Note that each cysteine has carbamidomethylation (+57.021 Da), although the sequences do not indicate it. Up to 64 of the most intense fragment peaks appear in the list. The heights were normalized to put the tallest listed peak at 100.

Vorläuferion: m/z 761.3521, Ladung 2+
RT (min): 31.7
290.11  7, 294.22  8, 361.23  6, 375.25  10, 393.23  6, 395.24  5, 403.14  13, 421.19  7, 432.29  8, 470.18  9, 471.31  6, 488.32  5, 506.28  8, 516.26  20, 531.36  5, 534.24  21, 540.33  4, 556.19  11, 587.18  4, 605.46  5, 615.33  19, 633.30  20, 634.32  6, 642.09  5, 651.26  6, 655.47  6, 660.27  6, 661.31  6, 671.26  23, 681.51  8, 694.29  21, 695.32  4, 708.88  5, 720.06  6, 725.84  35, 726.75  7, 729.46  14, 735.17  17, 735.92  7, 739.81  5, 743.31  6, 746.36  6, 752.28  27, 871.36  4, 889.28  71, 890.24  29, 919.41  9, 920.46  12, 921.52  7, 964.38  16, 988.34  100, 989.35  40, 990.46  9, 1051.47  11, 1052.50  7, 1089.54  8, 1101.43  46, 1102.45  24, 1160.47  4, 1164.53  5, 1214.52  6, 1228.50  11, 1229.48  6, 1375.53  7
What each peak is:
290.11  b3-H2O
294.22  y2
393.23  a4
403.14  b4-H2O
421.19  b4
506.28  a5
516.26  b5-H2O
534.24  b5
556.19  y4
615.33  b6-H2O
633.30  b6
634.32  b6 iso1
651.26  y11 2+
671.26  y5
746.36  b7-H2O
752.28  precursor-H2O 2+
871.36  y7-H2O
889.28  y7
890.24  y7 iso1
988.34  y8
989.35  y8 iso1
1101.43  y9
1102.45  y9 iso1
1214.52  y10
1228.50  b11
1229.48  b11 iso1
1375.53  b12
First choice: YGSIIVMSDM[+15.9949]DFK
Confidence: likely
Could also be: YGSIIVM[+15.9949]SDMDFK (long shot)

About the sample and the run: The sample is from Eubacterium limosum. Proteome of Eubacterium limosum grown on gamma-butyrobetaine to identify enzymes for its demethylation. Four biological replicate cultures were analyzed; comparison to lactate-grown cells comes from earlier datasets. Sample conditions: strain: ATCC 8486; genome: CP019962.1; material: cells; treatment: gamma-butyrobetaine as growth substrate; dose: 50 mM; medium: defined anaerobic low salt medium. The proteins were cleaved with trypsin. What were the spectra measured on? Orbitrap Fusion. Fragment tolerance: 0.5 m/z.